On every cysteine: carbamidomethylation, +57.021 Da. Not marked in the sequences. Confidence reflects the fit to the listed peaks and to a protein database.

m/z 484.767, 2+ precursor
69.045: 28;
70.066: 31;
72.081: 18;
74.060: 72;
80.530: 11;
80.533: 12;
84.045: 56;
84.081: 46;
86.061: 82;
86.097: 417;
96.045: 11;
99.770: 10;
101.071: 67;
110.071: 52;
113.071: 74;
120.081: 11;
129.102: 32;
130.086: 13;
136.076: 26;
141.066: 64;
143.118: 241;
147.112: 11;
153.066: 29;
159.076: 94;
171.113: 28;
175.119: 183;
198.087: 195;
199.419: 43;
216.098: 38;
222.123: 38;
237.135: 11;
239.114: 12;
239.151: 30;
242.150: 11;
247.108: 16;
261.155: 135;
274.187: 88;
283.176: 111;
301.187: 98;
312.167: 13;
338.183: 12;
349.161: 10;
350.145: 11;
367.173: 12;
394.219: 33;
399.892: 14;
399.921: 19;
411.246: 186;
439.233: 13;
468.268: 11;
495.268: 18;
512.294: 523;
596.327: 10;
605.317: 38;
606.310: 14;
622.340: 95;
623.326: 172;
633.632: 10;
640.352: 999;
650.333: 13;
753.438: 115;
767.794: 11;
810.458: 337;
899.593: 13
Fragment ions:
175.119  y1 +R
274.187  y2 +V
411.246  y3 +H
512.294  y4 +T
640.352  y5 +Q
753.438  y6 +I
810.458  y7 +G
159.076  b2 +GT
216.098  b3 +G
394.219  y3-NH3
495.268  y4-NH3
622.340  y5-H2O
623.326  y5-NH3
312.167  y5-NH3(2+)
141.066  b2-H2O
198.087  b3-H2O
439.233  b5-H2O
143.118  int GI-CO
171.113  int GI
237.135  int HV
239.114  int TH
242.150  int IQ
338.183  int THV
349.161  int QTH-H2O
367.173  int QTH
72.081  V immonium
74.060  T immonium
84.045  Q-NH3 immonium
86.097  L/I immonium
101.071  Q immonium
110.071  H immonium
Peptide: GTGIQTHVR (prob. 0.99)
Modified residues: none
Share of listed intensity explained: 80%
Bond coverage: 7 of 8
Measured neutral mass: 967.519 Da
Stretches of unproven order: G1-T2

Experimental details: organism=Schistosoma mansoni. Conditions of this sample: material: esophageal fragment; time: adult, 45 days after mouse infection. The digestion used trypsin.